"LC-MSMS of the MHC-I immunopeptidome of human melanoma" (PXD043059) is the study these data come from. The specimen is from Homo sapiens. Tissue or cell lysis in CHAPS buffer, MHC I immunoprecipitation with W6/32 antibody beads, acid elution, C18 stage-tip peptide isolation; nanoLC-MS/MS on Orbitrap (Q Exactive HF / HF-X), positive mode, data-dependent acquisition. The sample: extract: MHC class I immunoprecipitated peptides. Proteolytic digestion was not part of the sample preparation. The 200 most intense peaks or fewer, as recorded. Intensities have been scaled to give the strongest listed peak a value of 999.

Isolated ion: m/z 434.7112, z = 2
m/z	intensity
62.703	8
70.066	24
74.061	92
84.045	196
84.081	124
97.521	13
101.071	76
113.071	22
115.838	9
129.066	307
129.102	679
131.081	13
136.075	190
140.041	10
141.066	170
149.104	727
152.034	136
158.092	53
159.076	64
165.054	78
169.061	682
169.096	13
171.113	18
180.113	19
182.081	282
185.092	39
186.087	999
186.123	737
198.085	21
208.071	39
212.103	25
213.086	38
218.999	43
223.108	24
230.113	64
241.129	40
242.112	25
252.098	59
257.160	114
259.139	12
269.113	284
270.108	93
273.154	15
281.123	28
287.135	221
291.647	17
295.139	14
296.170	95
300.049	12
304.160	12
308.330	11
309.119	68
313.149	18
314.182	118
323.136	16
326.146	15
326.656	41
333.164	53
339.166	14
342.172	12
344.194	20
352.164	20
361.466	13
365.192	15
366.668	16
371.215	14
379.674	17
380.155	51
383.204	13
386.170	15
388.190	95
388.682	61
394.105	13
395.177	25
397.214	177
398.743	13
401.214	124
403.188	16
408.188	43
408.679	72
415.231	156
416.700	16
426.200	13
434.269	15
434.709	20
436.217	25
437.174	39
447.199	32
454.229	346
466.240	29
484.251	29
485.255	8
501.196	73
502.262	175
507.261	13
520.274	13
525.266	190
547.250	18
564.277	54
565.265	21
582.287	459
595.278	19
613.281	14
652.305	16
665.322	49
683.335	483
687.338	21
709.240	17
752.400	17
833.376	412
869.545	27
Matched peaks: 182.081: y1 +Y; 269.113: y2 +S; 454.229: y4 +GK; 525.266: y5 +A; 582.287: y6 +G; 291.647: y6^2; 683.335: y7 +T; 342.172: y7^2; 186.087: b2 +GQ; 287.135: b3 +T; 687.338: b8; 436.217: y4-H2O; 507.261: y5-H2O; 564.277: y6-H2O; 565.265: y6-NH3; 665.322: y7-H2O; 333.164: y7-H2O^2; 169.061: b2-NH3; 270.108: b3-NH3; 326.146: b4-H2O; 158.092: a2; 259.139: a3; 426.200: parent-NH3^2; 434.709: parent^2; 129.066: internal-GA; 131.081: internal-TG-CO; 141.066: internal-TG-H2O; 159.076: internal-TG; 186.123: internal-GK; 212.103: internal-QT-H2O; 230.113: internal-QT; 257.160: internal-AGK; 273.154: internal-GKS; 314.182: internal-GAGK; 344.194: internal-AGKS; 74.061: immonium T; 84.045: immonium Q-NH3; 84.081: immonium K-NH3; 101.071: immonium Q; 136.075: immonium Y
Proposed sequence: GQTGAGKSY [confident]
Molecular formula: C36H57N11O14
Calculated mass: 867.4086 Da
Share of listed intensity explained: 61%
Backbone bonds with an ion: 6 of 8
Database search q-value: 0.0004
Precursor neutral mass: 867.408 Da